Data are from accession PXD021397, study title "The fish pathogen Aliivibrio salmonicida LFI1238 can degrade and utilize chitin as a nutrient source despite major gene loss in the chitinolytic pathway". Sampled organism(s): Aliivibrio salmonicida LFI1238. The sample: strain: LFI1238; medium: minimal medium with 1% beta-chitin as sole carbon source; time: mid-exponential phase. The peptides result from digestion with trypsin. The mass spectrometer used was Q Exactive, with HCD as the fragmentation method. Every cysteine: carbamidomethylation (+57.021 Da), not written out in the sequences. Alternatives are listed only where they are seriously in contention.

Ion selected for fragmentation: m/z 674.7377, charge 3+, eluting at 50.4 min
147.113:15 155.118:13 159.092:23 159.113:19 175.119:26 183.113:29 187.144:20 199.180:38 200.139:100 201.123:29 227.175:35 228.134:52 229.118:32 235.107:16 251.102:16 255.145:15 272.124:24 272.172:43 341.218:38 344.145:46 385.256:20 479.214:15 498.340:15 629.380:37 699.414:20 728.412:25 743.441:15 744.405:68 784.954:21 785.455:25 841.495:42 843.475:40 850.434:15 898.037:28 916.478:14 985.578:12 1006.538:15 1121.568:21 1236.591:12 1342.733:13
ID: NLILIIDELNKITRPEK
Conf.: 99%
Mods: none
Molecular formula: C91H160N24O27
Calculated monoisotopic mass: 2021.1885 Da
Mass error: +1.4 ppm
Share of listed intensity explained: 35%
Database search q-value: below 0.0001
Measured neutral mass: 2021.191 Da
Order not fixed by the main ion series: N1-L2, D7-L9, N10-K11, I12-E16
Matched peaks:
147.113  y1
200.139  a2
228.134  b2
341.218  b3
728.412  y12++
743.441  y6
784.954  y13++
785.455  y13++ isotope
841.495  y14++
898.037  y15++
985.578  y8
1342.733  y11